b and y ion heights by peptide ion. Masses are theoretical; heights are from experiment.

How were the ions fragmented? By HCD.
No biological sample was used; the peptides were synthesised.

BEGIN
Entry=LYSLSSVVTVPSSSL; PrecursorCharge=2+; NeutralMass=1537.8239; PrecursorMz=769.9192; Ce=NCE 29
1049.59 3 "b10"
950.52 2 "b9"
849.47 2 "b8"
789.44 3 "y8"
750.40 2 "b7"
690.37 8 "y7"
589.32 9 "y6"
564.30 2 "b5"
490.25 100 "y5"
364.19 1 "b3"
306.17 5 "y3"
277.15 2 "b2"
219.13 9 "y2"
132.10 7 "y1"
END

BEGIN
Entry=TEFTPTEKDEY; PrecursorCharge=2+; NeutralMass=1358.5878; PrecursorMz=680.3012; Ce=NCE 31
1258.55 1 "y10"
1178.52 3 "b10"
1129.50 9 "y9"
1049.48 2 "b9"
982.44 14 "y8"
881.39 65 "y7"
784.34 8 "y6"
683.29 9 "y5"
589.76 1 "b10^2"
576.27 1 "b5"
554.25 17 "y4"
491.72 2 "y8^2"
479.21 9 "b4"
441.20 25 "y7^2"
378.17 24 "b3"
342.15 1 "y5^2"
231.10 100 "b2"
182.08 13 "y1"
END

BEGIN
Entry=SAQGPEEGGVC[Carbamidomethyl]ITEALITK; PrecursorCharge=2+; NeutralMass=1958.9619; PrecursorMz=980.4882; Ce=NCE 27
1712.82 2 "b17"
1673.84 27 "y16"
1616.82 25 "y15"
1599.73 7 "b16"
1519.77 7 "y14"
1486.65 4 "b15"
1415.61 3 "b14"
1390.72 25 "y13"
1261.68 100 "y12"
1204.66 32 "y11"
1185.52 4 "b12"
1147.64 13 "y10"
1072.44 5 "b11"
1048.57 64 "y9"
936.97 5 "y18^2"
912.41 13 "b10"
901.45 59 "y17^2"
888.54 13 "y8"
837.42 84 "y16^2"
813.34 6 "b9"
808.91 87 "y15^2"
775.46 37 "y7"
756.32 6 "b8"
699.29 27 "b7"
695.87 1 "y13^2"
674.41 11 "y6"
631.34 1 "y12^2"
570.25 10 "b6"
545.37 20 "y5"
474.33 22 "y4"
361.24 39 "y3"
344.16 25 "b4"
287.14 14 "b3"
248.16 49 "y2"
159.08 12 "b2"
147.11 10 "y1"
END

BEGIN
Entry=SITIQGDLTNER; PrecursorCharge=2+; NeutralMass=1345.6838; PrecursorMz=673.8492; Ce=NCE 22
1172.58 1 "b11"
1146.57 28 "y10"
1045.53 20 "y9"
1043.54 1 "b10"
932.44 100 "y8"
929.49 2 "b9"
828.45 3 "b8"
804.38 95 "y7"
747.36 12 "y6"
715.36 3 "b7"
632.34 12 "y5"
630.33 2 "y11^2"
600.34 3 "b6"
573.79 76 "y10^2"
543.31 17 "b5"
523.27 20 "y9^2"
519.25 16 "y4"
466.73 26 "y8^2"
418.20 9 "y3"
415.26 22 "b4"
304.16 4 "y2"
302.17 47 "b3"
201.12 23 "b2"
175.12 3 "y1"
END

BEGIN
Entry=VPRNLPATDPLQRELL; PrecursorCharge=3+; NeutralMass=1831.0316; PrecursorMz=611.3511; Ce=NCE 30
1252.69 1 "y11"
1174.66 1 "b11"
1155.64 3 "y10"
1084.60 8 "y9"
983.55 14 "y8"
964.52 61 "b9"
868.53 100 "y7"
866.99 5 "y15^2"
850.98 20 "b15^2"
849.49 11 "b8"
818.46 1 "y14^2"
794.43 31 "b14^2"
771.47 24 "y6"
748.45 25 "b7"
729.91 3 "b13^2"
658.39 39 "y5"
651.86 1 "b12^2"
626.85 2 "y11^2"
587.83 1 "b11^2"
580.36 47 "b5"
531.29 3 "b10^2"
530.33 12 "y4"
492.28 5 "y8^2"
482.76 24 "b9^2"
467.27 6 "b4"
434.77 75 "y7^2"
425.25 7 "b8^2"
386.24 1 "y6^2"
374.73 11 "b7^2"
353.23 2 "b3"
339.21 18 "b6^2"
290.68 6 "b5^2"
245.19 5 "y2"
197.13 2 "b2"
132.10 14 "y1"
END

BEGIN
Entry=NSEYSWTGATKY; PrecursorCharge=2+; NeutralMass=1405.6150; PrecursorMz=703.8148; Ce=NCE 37
1076.50 21 "y9"
913.44 28 "y8"
826.41 28 "y7"
640.33 42 "y6"
539.28 39 "y5"
482.26 13 "y4"
411.22 30 "y3"
331.12 63 "b3"
310.18 61 "y2"
202.08 100 "b2"
182.08 37 "y1"
END

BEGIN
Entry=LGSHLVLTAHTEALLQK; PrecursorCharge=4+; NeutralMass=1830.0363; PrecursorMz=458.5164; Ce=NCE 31
1111.61 4 "y10"
1010.56 5 "y9"
939.53 13 "y8"
802.47 46 "y7"
787.46 6 "y14^2"
722.40 10 "b14^2"
718.93 25 "y13^2"
701.42 23 "y6"
665.86 63 "b13^2"
662.39 45 "y12^2"
630.34 14 "b12^2"
612.85 41 "y11^2"
607.36 22 "b6"
573.32 100 "y16^3"
572.38 15 "y5"
565.82 2 "b11^2"
562.32 7 "b16^3"
556.31 31 "y10^2"
554.32 13 "y15^3"
525.31 34 "y14^3"
519.63 22 "b15^3"
508.29 17 "b5"
505.79 7 "y9^2"
501.34 9 "y4"
470.27 34 "y8^2"
395.20 53 "b4"
388.26 18 "y3"
275.17 20 "y2"
258.14 33 "b3"
254.65 3 "b5^2"
198.11 2 "b4^2"
171.11 27 "b2"
147.11 41 "y1"
END

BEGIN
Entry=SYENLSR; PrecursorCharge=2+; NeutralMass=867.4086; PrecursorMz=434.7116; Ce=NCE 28
781.38 4 "y6"
618.32 100 "y5"
489.28 32 "y4"
391.20 6 "y6^2"
380.15 1 "b3"
375.24 7 "y3"
262.15 10 "y2"
251.10 22 "b2"
175.12 6 "y1"
END

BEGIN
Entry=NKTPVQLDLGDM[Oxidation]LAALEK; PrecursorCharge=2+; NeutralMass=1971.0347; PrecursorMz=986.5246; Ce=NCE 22
1858.00 11 "y17"
1628.86 24 "y15"
1304.68 25 "y12"
1191.59 16 "y11"
1076.57 19 "y10"
1009.57 11 "b9"
963.48 21 "y9"
896.48 30 "b8"
814.93 18 "y15^2"
791.43 18 "y7"
781.46 8 "b7"
460.28 20 "y4"
389.24 19 "y3"
344.19 100 "b3"
276.16 18 "y2"
243.15 73 "b2"
147.11 16 "y1"
END

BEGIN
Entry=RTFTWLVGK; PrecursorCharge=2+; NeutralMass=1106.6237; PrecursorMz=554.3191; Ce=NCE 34
961.53 16 "b8"
951.53 1 "y8"
904.50 52 "b7"
850.48 2 "y7"
805.44 100 "b6"
692.35 70 "b5"
506.27 18 "b4"
416.29 6 "y4"
405.22 3 "b3"
403.22 2 "b6^2"
346.68 9 "b5^2"
303.20 30 "y3"
204.13 88 "y2"
147.11 26 "y1"
END

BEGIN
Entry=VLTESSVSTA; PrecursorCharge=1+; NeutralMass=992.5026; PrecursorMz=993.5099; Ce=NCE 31
803.41 7 "b8"
716.38 9 "b7"
617.31 42 "b6"
530.28 31 "b5"
443.25 67 "b4"
377.20 3 "y4"
314.21 78 "b3"
278.13 20 "y3"
213.16 100 "b2"
191.10 14 "y2"
END

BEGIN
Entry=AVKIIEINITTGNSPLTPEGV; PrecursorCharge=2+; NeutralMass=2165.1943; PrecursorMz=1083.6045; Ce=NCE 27
1766.01 9 "b17"
1454.82 8 "b14"
1367.79 3 "b13"
994.63 10 "b9"
970.48 5 "y10"
913.46 4 "y9"
767.50 9 "b7"
712.39 17 "y7"
654.42 4 "b6"
525.38 3 "b5"
502.25 18 "y5"
412.29 5 "b4"
401.20 100 "y4"
END

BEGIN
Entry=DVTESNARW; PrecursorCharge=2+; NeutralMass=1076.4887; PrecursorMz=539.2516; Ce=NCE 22
873.41 10 "b8"
863.40 100 "y7"
762.35 36 "y6"
717.30 1 "b7"
646.27 1 "b6"
633.31 57 "y5"
546.28 12 "y4"
532.22 2 "b5"
481.74 2 "y8^2"
445.19 5 "b4"
437.21 2 "b8^2"
432.20 63 "y7^2"
381.68 1 "y6^2"
361.20 5 "y2"
317.16 2 "y5^2"
316.15 16 "b3"
215.10 45 "b2"
205.10 8 "y1"
END

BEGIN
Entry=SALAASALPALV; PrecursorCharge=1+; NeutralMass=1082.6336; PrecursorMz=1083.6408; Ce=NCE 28
966.56 4 "b11"
925.57 1 "y10"
853.48 7 "b10"
812.49 1 "y9"
782.44 5 "b9"
741.45 1 "y8"
685.39 57 "b8"
670.41 1 "y7"
583.38 1 "y6"
572.30 100 "b7"
512.34 32 "y5"
501.27 29 "b6"
414.23 42 "b5"
399.26 96 "y4"
343.20 22 "b4"
302.21 2 "y3"
272.16 9 "b3"
231.17 10 "y2"
159.08 1 "b2"
END